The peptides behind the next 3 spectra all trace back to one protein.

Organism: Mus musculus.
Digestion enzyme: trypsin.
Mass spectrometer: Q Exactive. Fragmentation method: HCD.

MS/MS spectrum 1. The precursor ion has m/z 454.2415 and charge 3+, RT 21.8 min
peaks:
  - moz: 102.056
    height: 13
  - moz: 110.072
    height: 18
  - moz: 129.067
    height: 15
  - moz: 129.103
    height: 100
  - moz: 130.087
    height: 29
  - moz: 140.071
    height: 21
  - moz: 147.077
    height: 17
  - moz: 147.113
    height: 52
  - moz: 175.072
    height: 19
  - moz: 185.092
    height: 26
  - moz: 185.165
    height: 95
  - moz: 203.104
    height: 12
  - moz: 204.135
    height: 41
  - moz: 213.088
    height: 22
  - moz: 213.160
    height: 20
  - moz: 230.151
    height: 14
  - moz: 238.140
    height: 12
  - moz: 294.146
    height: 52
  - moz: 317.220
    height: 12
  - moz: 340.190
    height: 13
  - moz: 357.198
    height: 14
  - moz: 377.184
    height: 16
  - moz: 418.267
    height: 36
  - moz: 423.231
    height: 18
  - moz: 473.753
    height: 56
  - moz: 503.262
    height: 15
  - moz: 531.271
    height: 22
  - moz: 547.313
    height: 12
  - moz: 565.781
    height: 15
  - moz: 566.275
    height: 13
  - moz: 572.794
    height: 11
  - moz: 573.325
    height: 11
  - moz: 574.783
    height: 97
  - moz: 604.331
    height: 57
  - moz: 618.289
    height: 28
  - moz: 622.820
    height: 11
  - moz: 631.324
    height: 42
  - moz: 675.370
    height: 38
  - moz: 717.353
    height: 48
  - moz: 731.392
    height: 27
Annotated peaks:
- 147.113: y(1)
- 503.262: y(4)
- 618.289: y(5)
- 717.353: y(6)
- 423.231: y(7)++
- 473.753: y(8)++
- 531.271: y(9)++
- 574.783: y(10)++
- 631.324: y(11)++
- 213.160: b(2)
- 129.103: y(1)-H2O
- 130.087: y(1)-NH3
- 565.781: y(10)-H2O++
- 566.275: y(10)-NH3++
- 622.820: y(11)-NH3++
- 185.165: a(2)
- 230.151: internal TK
Likeliest peptide: VLSDTKVDNNQK
Conf.: near certain, 99%

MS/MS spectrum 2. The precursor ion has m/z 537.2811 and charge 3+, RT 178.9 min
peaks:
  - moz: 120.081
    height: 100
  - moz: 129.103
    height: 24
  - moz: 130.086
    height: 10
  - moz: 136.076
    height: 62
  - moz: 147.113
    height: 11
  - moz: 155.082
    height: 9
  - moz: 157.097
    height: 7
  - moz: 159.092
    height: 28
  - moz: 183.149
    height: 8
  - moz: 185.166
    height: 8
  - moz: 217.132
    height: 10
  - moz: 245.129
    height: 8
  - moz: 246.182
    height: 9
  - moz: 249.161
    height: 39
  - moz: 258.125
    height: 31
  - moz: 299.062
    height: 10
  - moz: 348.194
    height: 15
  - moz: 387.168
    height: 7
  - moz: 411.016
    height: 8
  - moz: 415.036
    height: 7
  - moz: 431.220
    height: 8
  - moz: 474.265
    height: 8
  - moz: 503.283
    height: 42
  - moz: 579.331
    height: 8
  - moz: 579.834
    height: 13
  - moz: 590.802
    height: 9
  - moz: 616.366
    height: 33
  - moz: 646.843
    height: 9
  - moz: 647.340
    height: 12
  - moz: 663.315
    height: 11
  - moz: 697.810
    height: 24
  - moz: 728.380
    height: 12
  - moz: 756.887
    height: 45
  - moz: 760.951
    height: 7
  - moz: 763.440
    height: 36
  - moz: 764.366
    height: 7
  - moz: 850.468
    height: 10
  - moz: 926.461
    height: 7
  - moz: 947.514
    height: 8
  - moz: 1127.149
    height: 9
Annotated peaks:
- 147.113: y(1)
- 246.182: y(2)
- 503.283: y(4)
- 616.366: y(5)
- 763.440: y(6)
- 850.468: y(7)
- 947.514: y(8)
- 474.265: y(8)++
- 348.194: b(3)
- 663.315: b(5)
- 129.103: y(1)-H2O
- 130.086: y(1)-NH3
- 249.161: a(2)
- 258.125: internal AW
- 387.168: internal AWE
- 120.081: Imm-F
- 136.076: Imm-Y
- 159.092: Imm-W
Likeliest peptide: LYAWEPSFLEQVK
Conf.: near certain, 99%

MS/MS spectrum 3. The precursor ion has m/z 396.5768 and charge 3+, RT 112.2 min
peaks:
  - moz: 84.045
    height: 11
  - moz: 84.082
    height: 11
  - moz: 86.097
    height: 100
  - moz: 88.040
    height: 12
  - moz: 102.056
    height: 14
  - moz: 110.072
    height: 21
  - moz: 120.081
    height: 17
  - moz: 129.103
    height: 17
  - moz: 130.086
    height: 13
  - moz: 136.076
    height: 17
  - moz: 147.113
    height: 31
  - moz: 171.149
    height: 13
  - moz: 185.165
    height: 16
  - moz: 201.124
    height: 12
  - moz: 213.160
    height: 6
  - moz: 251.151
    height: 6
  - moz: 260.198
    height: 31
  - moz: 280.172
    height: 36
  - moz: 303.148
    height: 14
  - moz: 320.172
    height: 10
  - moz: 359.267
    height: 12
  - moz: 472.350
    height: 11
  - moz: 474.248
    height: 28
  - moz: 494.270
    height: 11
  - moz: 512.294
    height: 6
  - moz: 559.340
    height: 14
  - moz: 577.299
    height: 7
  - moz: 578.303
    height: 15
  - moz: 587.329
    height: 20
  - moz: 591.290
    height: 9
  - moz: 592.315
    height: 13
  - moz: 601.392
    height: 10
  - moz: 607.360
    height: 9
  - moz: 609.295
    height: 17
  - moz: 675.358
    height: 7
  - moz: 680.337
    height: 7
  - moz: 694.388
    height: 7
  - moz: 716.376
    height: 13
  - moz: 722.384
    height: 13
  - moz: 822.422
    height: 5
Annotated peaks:
- 147.113: y(1)
- 260.198: y(2)
- 359.267: y(3)
- 472.350: y(4)
- 601.392: y(5)
- 320.172: b(2)
- 474.248: b(4)
- 587.329: b(5)
- 716.376: b(6)
- 129.103: y(1)-H2O
- 130.086: y(1)-NH3
- 303.148: b(2)-NH3
- 559.340: a(5)
- 185.165: internal LV-CO
- 213.160: internal LV
- 84.045: Imm-E-H2O
- 84.082: Imm-K-NH3
- 86.097: Imm-L/I
- 102.056: Imm-E
- 136.076: Imm-Y
Likeliest peptide: YRPGLELVLK
Conf.: near certain, 99%

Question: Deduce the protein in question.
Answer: ATP-binding cassette sub-family C member 3 (Abcc3, B2RX12).